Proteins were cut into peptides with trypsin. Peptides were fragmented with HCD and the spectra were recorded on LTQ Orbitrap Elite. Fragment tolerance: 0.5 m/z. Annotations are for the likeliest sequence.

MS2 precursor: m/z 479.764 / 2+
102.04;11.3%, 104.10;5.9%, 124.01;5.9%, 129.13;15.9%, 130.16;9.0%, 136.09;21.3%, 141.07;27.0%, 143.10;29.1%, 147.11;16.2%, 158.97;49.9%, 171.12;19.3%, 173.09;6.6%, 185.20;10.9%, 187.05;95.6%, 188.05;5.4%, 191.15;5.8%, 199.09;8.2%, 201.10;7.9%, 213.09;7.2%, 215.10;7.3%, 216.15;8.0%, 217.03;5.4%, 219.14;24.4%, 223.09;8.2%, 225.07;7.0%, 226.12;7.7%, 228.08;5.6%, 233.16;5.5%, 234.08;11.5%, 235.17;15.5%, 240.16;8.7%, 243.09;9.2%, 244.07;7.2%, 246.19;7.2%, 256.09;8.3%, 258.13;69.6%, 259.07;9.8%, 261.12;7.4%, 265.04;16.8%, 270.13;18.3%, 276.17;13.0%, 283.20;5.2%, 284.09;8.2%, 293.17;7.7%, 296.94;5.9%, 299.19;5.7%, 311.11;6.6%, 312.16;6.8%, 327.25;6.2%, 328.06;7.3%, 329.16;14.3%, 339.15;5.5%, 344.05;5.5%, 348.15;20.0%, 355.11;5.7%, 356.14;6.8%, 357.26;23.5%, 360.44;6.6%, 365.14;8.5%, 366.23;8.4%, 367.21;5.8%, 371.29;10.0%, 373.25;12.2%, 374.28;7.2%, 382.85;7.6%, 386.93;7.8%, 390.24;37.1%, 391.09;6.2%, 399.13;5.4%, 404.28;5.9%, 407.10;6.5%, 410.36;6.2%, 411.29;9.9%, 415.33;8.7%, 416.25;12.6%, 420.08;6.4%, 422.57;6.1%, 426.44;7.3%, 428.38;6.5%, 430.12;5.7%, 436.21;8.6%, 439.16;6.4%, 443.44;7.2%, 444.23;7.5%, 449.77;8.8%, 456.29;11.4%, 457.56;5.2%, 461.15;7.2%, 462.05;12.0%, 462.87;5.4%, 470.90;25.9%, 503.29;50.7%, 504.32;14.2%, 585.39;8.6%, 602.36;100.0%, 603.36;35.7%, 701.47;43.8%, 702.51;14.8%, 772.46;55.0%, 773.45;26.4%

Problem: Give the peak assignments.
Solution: y1-H2O at 129.13; y1 at 147.11; a2 at 158.97; b2 at 187.05; b3-H2O at 240.16; b3 at 258.13; y2 at 276.17; b4-H2O at 339.15; b4 at 357.26; y3 at 390.24; y3 13C at 391.09; b5 at 456.29; prec-H2O 2+ at 470.90; y4 at 503.29; y4 13C at 504.32; y5 at 602.36; y5 13C at 603.36; y6 at 701.47; y6 13C at 702.51; y7 at 772.46; y7 13C at 773.45

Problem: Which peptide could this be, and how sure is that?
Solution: GEAVVINEK
How sure: very strong
Competing matches: -

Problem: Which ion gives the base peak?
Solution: What appears at m/z 602.36 is y5, namely the last 5 residues (VINEK), charge 1+.